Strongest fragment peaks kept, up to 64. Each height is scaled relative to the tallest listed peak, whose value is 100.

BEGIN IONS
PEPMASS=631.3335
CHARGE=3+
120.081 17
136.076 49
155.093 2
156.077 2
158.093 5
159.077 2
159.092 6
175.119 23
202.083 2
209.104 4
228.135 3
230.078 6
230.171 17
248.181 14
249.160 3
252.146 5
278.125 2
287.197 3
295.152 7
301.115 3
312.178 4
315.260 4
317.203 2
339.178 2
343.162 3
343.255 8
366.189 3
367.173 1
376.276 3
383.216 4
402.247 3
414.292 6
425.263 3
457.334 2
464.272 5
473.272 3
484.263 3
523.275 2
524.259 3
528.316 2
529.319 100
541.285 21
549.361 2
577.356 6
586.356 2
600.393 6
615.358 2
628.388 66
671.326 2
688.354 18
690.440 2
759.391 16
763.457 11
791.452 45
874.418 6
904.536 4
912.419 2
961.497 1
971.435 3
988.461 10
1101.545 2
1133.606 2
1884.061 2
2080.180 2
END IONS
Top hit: [TMT6plex]-LADLYVNDAFGTAHR
ID confidence: 99%
Formula: C82[13C]4H131N22[15N]O25
Precursor mass error: -0.2 ppm
Bonds covered: 12 of 14
Peak identities: 175.119: y1, 312.178: y2, 383.216: y3, 484.263: y4, 541.285: y5, 688.354: y6, 759.391: y7, 874.418: y8, 988.461: y9, 343.255: b1, 414.292: b2, 529.319: b3, 904.536: b6, 1133.606: b8, 158.093: y1-NH3, 295.152: y2-NH3, 366.189: y3-NH3, 523.275: y5-H2O, 524.259: y5-NH3, 671.326: y6-NH3, 971.435: y9-NH3, 315.260: a1, 159.077: internal GT, 202.083: internal ND-CO, 209.104: internal AH, 230.078: internal ND, 301.115: internal NDA, 367.173: internal GTAH, 120.081: imm F, 136.076: imm Y, 230.171: whole tag

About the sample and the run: Protease used: trypsin. MS/MS acquired on Q Exactive. Multiply charged fragments may be listed at their singly charged m/z, since the data were charge-deconvoluted.